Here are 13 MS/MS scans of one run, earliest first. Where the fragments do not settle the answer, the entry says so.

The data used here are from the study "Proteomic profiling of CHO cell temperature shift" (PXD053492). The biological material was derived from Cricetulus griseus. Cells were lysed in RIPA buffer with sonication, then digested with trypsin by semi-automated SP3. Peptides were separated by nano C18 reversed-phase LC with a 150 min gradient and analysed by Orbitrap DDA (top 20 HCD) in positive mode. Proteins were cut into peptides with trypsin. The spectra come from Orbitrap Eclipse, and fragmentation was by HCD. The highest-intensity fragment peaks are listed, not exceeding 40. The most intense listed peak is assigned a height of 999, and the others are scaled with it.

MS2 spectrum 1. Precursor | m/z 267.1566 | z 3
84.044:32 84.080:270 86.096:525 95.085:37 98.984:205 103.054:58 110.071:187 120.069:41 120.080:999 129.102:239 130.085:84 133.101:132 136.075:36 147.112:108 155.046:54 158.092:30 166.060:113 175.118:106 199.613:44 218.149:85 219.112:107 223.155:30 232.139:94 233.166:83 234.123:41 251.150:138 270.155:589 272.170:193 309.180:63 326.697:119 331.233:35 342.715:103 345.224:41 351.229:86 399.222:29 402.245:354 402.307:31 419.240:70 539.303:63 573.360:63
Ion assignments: y1 (175.12); y2 (232.14); y3 (345.22); y4 (402.25); y5 (539.30); y5²⁺ (270.16); y6²⁺ (326.70); b3²⁺ (199.61); y1-NH3 (158.09); a2 (233.17); int. IH-CO (223.16); int. IH (251.15); immonium L/I (86.10); immonium H (110.07); immonium F (120.08)
Likeliest peptide: FIHGIGR, 99%
Calculated mass: 798.4501 Da

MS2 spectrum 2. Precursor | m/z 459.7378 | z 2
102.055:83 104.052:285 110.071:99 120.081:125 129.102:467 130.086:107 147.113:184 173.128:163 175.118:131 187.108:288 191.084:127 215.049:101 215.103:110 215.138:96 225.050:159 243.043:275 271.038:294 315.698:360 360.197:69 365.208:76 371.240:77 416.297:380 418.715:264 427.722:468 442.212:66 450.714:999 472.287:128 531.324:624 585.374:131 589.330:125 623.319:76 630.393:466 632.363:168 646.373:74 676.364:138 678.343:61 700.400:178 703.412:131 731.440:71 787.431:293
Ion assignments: y1 (175.12); y3 (371.24); y4 (472.29); y5 (585.37); y6 (700.40); y7 (787.43); a2 (191.08); immonium M (104.05)
Likeliest peptide: MSDLTPVR, 99%
Calculated mass: 917.4641 Da

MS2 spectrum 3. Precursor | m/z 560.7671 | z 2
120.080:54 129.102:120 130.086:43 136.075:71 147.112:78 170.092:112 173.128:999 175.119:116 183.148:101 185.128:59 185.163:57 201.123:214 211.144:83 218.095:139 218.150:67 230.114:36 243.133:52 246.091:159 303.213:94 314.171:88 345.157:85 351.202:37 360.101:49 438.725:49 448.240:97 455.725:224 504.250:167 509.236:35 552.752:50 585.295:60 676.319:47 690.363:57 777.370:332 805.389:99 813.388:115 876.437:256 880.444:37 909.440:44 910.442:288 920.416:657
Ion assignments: y1 (147.11); y2 (218.15); y4 (448.24); y6 (690.36); y7 (805.39); y8 (920.42); b2 (201.12); y1-H2O (129.10); y1-NH3 (130.09); a2 (173.13); int. EI (243.13); int. DDE (360.10)
Likeliest peptide: SIDDEITEAK, 99%
Calculated mass: 1119.5295 Da

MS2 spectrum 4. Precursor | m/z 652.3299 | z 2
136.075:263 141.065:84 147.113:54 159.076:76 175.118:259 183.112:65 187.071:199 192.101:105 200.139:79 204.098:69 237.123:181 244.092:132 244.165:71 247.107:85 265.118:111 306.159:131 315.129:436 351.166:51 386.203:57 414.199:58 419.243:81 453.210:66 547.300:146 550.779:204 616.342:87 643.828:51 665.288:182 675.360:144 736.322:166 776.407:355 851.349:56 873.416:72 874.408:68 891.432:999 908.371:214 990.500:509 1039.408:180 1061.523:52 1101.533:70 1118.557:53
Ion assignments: y1 (175.12); y5 (616.34)
Likeliest peptide: TSEEQLAELQR, 60%; alternatively something unlisted, 40%
Likely also present: YTMGDAPDYDR, charge 2, m/z 652.26; its peaks: b2 (265.12); y3 (453.21); y5 (665.29); y6 (736.32); y7 (851.35); y8 (908.37); y9 (1039.41)

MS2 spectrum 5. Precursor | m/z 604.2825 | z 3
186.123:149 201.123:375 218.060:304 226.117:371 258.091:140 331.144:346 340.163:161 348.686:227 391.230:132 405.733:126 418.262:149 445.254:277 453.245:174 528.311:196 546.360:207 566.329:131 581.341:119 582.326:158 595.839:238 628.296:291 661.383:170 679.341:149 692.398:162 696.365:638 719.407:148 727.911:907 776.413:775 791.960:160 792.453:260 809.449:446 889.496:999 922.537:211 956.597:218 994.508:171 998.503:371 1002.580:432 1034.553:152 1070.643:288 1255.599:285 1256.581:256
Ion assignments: y8 (998.50); y10 (1255.60); y10²⁺ (628.30); b2 (218.06); b3 (331.14)
Likeliest peptide: C[+57.0215]GLPQPC[+57.0215]PEEHLAFR, 90%
Calculated mass: 1809.8291 Da
Likely also present: DLKPQNLLIDDKGTIK, charge 3, m/z 604.35; its peaks: y5 (546.36); b5 (582.33); b6 (696.37); y7 (776.41); b7 (809.45); y8 (889.50); b8 (922.54); y9 (1002.58)

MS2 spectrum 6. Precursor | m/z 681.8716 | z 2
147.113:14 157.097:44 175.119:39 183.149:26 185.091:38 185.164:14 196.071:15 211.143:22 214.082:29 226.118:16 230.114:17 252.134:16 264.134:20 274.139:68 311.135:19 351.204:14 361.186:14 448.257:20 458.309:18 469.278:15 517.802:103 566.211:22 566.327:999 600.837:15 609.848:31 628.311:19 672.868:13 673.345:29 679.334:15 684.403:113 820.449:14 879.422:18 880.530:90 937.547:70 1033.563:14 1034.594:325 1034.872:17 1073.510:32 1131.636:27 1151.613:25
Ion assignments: y1 (175.12); y4 (458.31); y6 (684.40); y8 (880.53); y9 (937.55); y9²⁺ (469.28); y10 (1034.59); y10²⁺ (517.80); y11 (1131.64); y11²⁺ (566.33); y12²⁺ (609.85); b8 (679.33); y12-H2O²⁺ (600.84); b3-H2O (214.08); b4-H2O (311.14); p-H2O²⁺ (672.87); int. SP-CO (157.10); int. SP (185.09); int. PPG (252.13); int. PGPV (351.20); int. PPGPV (448.26)
Likeliest peptide: GSSPPGPVPEGLIR, 99%
Calculated mass: 1361.7303 Da

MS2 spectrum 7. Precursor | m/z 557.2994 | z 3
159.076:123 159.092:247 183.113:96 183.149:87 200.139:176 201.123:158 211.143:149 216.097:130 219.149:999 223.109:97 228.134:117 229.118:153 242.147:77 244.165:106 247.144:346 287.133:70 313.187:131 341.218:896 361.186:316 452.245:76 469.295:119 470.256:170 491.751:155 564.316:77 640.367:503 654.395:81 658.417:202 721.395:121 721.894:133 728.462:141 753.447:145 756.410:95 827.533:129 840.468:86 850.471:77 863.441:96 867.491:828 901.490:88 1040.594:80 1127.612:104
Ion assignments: y6 (654.40); y7 (840.47); y9 (1040.59); y10 (1127.61); y10²⁺ (564.32); y13²⁺ (721.40); b2 (229.12); a2 (201.12); immonium W (159.09); y13²⁺+i (721.89)
Likeliest peptide: IDSQVSSIWHGTLVK, 90%
Calculated mass: 1668.8835 Da
Likely also present: FVNLGIEPPK, charge 2, m/z 557.31; its peaks: y2 (244.17); b2 (247.14); y3 (341.22); b3 (361.19); y6 (640.37); y7 (753.45); y8 (867.49)

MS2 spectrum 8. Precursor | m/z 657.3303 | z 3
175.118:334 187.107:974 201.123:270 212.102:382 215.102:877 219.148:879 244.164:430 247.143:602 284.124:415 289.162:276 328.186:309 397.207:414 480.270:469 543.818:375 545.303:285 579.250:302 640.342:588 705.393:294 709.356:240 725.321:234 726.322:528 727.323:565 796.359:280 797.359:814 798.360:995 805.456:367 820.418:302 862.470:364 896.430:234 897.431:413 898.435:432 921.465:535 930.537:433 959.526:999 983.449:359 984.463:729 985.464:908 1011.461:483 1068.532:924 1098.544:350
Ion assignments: y1 (175.12); y4 (545.30); y6 (805.46); y7 (862.47); y8 (959.53); y8²⁺ (480.27); b6 (640.34); b8 (897.43); b9 (1011.46); b16²⁺ (898.44); b4-NH3²⁺ (212.10)
Likeliest peptide: DARPSIC[+57.0215]PNPGFIEQLR, 90%
Calculated mass: 1968.9840 Da

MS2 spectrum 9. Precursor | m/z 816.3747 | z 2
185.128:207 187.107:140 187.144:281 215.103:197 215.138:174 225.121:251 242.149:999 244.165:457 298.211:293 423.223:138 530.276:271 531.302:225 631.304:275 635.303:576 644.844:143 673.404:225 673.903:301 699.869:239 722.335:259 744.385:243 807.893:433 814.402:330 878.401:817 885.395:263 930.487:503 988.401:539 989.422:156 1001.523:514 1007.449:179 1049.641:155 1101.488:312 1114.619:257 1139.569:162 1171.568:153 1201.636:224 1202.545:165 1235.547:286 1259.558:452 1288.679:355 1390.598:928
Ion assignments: y5 (631.30); y6 (744.39); y8 (930.49); y9 (1001.52); y10 (1114.62); y11 (1201.64)
Likeliest peptide: [-17.0265]-QGDM[+15.9949]SLASVLTPEER, 90%
Calculated mass: 1630.7509 Da

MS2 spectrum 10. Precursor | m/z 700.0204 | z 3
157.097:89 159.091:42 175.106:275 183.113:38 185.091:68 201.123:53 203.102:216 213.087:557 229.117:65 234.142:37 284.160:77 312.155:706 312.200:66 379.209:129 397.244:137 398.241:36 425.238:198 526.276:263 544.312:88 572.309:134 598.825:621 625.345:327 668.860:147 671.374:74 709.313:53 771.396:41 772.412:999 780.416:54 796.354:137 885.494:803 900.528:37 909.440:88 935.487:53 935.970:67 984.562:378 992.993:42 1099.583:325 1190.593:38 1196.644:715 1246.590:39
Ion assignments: y2 (234.14); y6 (709.31); y7 (796.35); y8 (909.44); y11 (1246.59); y14²⁺ (780.42); y16²⁺ (935.49); y17²⁺ (992.99); b2 (229.12); y14-H2O²⁺ (771.40); a2 (201.12)
Likeliest peptide: LDYFLLSHSLLSSLC[+57.0215]DSK, 90%
Calculated mass: 2097.0452 Da
Likely also present: TTPDVIFVFGFR, charge 2, m/z 699.87; its peaks: b2 (203.10); y3 (379.21); y4 (526.28); y5 (625.35); y6 (772.41); y10 (1196.64)

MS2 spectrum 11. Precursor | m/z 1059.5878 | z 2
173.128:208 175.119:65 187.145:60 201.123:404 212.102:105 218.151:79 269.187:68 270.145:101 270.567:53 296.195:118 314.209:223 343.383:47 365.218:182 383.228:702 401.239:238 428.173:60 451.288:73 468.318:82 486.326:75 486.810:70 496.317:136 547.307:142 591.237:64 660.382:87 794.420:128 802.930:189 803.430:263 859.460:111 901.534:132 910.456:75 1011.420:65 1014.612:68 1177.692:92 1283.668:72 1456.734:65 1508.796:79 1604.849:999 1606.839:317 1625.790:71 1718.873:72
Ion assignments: y2 (218.15); y5 (547.31); y6 (660.38); y8 (901.53); y9 (1014.61); y10 (1177.69); y14 (1604.85); y14²⁺ (802.93); y15²⁺ (859.46); b2 (201.12); b3 (314.21); b4 (401.24); y14-NH3²⁺ (794.42); b3-H2O (296.20); b4-H2O (383.23); b5-H2O (496.32); a2 (173.13); int. PN (212.10); int. IQLL (468.32); int. PNTDY (591.24); y14²⁺+i (803.43)
Likeliest peptide: SLLSLPNTDYIQLLSEIAK, 99%
Calculated mass: 2117.1620 Da

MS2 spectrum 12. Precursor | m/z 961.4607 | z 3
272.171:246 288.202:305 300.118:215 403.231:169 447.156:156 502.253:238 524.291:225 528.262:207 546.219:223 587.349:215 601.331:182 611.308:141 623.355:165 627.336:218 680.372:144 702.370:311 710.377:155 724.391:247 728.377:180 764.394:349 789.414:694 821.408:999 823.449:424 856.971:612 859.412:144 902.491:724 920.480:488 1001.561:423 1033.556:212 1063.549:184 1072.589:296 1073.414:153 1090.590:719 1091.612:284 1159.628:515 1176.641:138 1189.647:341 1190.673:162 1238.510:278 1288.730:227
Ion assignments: y2 (288.20); y3 (403.23); y5 (587.35); y6 (702.37); y7 (789.41); y8 (902.49); y9 (1001.56); y10 (1072.59); y11 (1159.63); y13²⁺ (680.37); b5 (502.25); b11 (1238.51); b3-H2O (300.12); b10-H2O (1073.41)
Likeliest peptide: DTTLAEDESEFPSTSISAVLSDLADLR, 90%
Calculated mass: 2881.3717 Da
Likely also present: EVVEAVTIVETPPMVVVGIVGYVETPR, charge 3, m/z 961.52; its peaks: y2 (272.17); b5 (528.26); y5 (601.33); b6 (627.34); b7 (728.38); y6 (764.39); y7 (821.41); y8 (920.48); y10 (1090.59); y11 (1189.65); y12 (1288.73)

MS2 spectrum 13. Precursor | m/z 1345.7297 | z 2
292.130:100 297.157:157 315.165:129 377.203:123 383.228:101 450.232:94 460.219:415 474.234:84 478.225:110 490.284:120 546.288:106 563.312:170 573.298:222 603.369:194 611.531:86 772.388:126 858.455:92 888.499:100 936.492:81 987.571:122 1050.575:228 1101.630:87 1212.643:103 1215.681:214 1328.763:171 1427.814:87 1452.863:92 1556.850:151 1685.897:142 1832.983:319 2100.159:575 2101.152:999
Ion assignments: y3 (377.20); y4 (490.28); y5 (603.37); y8 (888.50); y9 (987.57); y11 (1215.68); y12 (1328.76); y13 (1427.81); y14 (1556.85); y15 (1685.90); y16 (1832.98); y19 (2100.16); y19²⁺ (1050.58); b4 (315.17); b5 (478.23); b4-H2O (297.16); b5-H2O (460.22); b6-H2O (573.30); a5 (450.23); int. GAY (292.13); y19+i (2101.15)
Likeliest peptide: SVGAYLPAVFEEVLDLVDAVILTEK, 99%
Calculated mass: 2689.4466 Da